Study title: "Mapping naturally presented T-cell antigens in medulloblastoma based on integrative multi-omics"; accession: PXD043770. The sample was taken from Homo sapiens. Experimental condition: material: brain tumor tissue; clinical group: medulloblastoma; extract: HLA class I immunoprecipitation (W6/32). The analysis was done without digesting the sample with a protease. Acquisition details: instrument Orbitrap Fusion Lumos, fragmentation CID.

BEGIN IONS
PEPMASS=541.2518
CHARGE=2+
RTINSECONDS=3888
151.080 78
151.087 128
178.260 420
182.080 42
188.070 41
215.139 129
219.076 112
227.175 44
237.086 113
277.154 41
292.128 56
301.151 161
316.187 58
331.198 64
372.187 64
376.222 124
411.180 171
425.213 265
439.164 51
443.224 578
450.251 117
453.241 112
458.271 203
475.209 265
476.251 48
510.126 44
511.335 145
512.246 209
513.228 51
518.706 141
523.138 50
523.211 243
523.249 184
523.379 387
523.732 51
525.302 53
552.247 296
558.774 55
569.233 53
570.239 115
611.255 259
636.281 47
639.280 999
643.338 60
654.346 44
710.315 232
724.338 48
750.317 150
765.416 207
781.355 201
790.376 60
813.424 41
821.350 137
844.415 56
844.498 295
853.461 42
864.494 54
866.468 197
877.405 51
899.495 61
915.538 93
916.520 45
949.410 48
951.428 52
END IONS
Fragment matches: 292.128 is y2; 439.164 is y3; 552.247 is y4; 639.280 is y5; 710.315 is y6; 781.355 is y7; 301.151 is b3; 372.187 is b4; 443.224 is b5; 643.338 is b7; 790.376 is b8; 877.405 is b9; 425.213 is b5-18; 512.246 is b6-18; 513.228 is b6-17
Sequence: NSVAASLM(ox)SW
Certainty: 99%
Modifications: oxidation on M8 | Error: -1.8 ppm | Share of listed intensity explained: 37% | Backbone bonds with an ion: 7 of 9 | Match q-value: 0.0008 | Source protein: Interferon alpha-inducible protein 6 (IFI6, P09912) | Residues the ladder does not order: N1-V3